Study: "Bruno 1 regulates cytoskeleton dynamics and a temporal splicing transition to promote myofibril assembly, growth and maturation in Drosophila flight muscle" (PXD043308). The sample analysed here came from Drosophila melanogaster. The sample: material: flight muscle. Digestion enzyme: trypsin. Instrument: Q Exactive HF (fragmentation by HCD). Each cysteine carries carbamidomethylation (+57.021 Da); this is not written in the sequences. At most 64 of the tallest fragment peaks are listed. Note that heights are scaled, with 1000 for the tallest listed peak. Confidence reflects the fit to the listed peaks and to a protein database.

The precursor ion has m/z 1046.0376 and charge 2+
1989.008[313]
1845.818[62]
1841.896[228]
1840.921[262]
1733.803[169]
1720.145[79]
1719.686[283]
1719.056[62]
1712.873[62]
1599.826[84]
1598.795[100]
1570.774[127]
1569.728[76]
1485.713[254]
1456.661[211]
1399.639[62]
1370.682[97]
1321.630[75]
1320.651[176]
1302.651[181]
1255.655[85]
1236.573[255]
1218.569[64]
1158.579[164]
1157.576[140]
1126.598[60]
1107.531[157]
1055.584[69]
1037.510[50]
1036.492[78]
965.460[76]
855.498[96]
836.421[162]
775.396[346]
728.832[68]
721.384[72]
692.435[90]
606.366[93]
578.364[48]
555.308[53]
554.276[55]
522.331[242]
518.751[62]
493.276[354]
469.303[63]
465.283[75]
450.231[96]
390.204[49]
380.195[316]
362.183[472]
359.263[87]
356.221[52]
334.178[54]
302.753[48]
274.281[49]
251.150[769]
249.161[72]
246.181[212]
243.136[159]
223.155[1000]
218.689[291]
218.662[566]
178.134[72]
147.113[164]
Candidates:
1) HIELIDDEAAEYGIYIVK: confident
Modifications: none
Error: +1.7 ppm
Explained intensity: 63%
Cleavages seen: 16 of 17
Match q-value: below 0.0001
Protein match: Hulk, isoform F (hlk, E1JGY6)
Organism: Drosophila melanogaster
Observed mass: 2090.061 Da
Fragment ions:
1989.008[313] ?
1845.818[62] ?
1841.896[228] ?
1840.921[262] y16
1733.803[169] ?
1720.145[79] ?
1719.686[283] ?
1719.056[62] ?
1712.873[62] ?
1599.826[84] ?
1598.795[100] y14
1570.774[127] ?
1569.728[76] b14
1485.713[254] y13
1456.661[211] b13
1399.639[62] b12
1370.682[97] y12
1321.630[75] ?
1320.651[176] ?
1302.651[181] ?
1255.655[85] y11
1236.573[255] b11
1218.569[64] b11-H2O
1158.579[164] ?
1157.576[140] ?
1126.598[60] ?
1107.531[157] b10
1055.584[69] y9
1037.510[50] precursor-NH3²⁺
1036.492[78] b9
965.460[76] b8
855.498[96] y7
836.421[162] b7
775.396[346] ?
728.832[68] b13²⁺
721.384[72] b6
692.435[90] y6
606.366[93] b5
578.364[48] a5
555.308[53] ?
554.276[55] b10²⁺
522.331[242] y4
518.751[62] b9²⁺
493.276[354] b4
469.303[63] internal IELI
465.283[75] a4
450.231[96] ?
390.204[49] ?
380.195[316] b3
362.183[472] b3-H2O
359.263[87] y3
356.221[52] internal IEL
334.178[54] internal YGI
302.753[48] ?
274.281[49] ?
251.150[769] b2
249.161[72] ?
246.181[212] y2
243.136[159] internal IE
223.155[1000] a2
218.689[291] ?
218.662[566] ?
178.134[72] ?
147.113[164] y1